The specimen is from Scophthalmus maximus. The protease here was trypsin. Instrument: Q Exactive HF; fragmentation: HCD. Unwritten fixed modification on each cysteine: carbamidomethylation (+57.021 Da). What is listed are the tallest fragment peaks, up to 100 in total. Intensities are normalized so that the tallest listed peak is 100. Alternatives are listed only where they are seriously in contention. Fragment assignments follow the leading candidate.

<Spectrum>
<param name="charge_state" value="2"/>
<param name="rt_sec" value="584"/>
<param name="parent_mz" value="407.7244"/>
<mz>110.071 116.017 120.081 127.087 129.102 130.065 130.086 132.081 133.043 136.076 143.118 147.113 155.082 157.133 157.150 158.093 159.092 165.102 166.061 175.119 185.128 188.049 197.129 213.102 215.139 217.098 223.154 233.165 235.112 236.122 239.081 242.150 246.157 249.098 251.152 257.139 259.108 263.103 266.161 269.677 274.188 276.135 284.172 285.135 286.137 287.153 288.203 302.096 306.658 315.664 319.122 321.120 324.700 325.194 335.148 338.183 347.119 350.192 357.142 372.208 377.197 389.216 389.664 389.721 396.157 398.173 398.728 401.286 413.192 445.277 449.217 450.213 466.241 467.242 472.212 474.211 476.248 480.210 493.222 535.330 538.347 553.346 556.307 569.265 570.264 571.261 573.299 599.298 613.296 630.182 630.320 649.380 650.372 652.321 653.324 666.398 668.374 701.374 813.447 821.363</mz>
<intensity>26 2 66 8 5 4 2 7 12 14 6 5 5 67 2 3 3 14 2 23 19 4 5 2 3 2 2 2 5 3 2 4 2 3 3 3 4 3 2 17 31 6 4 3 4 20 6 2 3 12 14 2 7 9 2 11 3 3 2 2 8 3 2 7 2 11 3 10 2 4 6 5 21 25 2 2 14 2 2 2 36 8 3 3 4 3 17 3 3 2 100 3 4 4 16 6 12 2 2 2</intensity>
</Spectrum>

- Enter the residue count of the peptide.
  It contains 8 residues.

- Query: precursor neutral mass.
  In daltons, 813.434, from (m/z − 1.00728) × 2.

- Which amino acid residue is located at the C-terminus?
  R (arginine).

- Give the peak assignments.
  {"175.119": "y_1", "274.188": "y_2", "389.216": "y_3", "476.248": "y_4", "573.299": "y_5", "287.153": "y_5^2", "630.320": "y_6", "315.664": "y_6^2", "372.208": "y_7^2", "185.128": "b_2", "242.150": "b_3", "158.093": "y_1-NH3", "613.296": "y_6-NH3", "306.658": "y_6-H2O^2", "157.133": "a_2", "357.142": "internal GPSD"}

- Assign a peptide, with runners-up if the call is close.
  ALGPSDVR (0.99)

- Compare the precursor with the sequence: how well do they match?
  A theoretical m/z of 407.7245 puts the error at -0.3 ppm.

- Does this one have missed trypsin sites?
  None.

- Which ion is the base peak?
  You are looking at y_6 at m/z 630.320, which corresponds to the last 6 residues (GPSDVR), charge 1+.